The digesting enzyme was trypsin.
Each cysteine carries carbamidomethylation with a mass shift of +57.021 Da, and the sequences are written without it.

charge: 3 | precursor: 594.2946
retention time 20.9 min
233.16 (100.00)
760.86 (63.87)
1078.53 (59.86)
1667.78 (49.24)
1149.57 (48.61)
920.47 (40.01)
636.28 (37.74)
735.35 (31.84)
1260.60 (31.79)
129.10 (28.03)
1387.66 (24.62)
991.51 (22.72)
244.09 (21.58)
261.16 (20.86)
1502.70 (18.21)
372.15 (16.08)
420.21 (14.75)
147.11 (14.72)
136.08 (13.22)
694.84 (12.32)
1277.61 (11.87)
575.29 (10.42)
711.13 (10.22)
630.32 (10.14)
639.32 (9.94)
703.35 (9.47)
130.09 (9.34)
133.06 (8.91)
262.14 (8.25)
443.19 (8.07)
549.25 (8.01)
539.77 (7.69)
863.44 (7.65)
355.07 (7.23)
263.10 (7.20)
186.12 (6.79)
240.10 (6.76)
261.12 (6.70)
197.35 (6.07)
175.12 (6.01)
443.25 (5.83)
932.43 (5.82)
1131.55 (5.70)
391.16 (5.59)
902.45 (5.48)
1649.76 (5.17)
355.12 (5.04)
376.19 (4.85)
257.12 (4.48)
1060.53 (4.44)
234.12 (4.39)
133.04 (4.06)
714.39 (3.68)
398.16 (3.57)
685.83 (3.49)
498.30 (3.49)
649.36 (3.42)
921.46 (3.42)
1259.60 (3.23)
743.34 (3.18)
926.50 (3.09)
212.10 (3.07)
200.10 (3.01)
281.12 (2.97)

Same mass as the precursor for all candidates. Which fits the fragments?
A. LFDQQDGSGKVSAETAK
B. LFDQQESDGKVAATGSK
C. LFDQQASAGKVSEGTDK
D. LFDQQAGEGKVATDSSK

Answer: C
b and y ions matched: 10 for A, 10 for B, 20 for C and 12 for D.

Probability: 0.99
What each peak is: 129.10 [y1-H2O] | 130.09 [y1-NH3] | 147.11 [y1] | 186.12 [internal-GK] | 200.10 [internal-QA] | 233.16 [a2] | 244.09 [internal-DQ] | 257.12 [internal-QQ] | 261.16 [b2] | 262.14 [y2] | 263.10 [internal-FD] | 372.15 [internal-DQQ] | 376.19 [b3] | 391.16 [internal-FDQ] | 420.21 [y4] | 443.19 [internal-DQQA] | 539.77 [y11++] | 549.25 [y5] | 575.29 [y12++] | 630.32 [y13-H2O++] | 636.28 [y6] | 639.32 [y13++] | 694.84 [y14-NH3++] | 703.35 [b6] | 735.35 [y7] | 760.86 [y15++] | 863.44 [y8] | 902.45 [y9-H2O] | 920.47 [y9] | 991.51 [y10] | 1060.53 [y11-H2O] | 1078.53 [y11] | 1149.57 [y12] | 1260.60 [y13-NH3] | 1277.61 [y13] | 1502.70 [b15-NH3] | 1649.76 [y16-H2O] | 1667.78 [y16]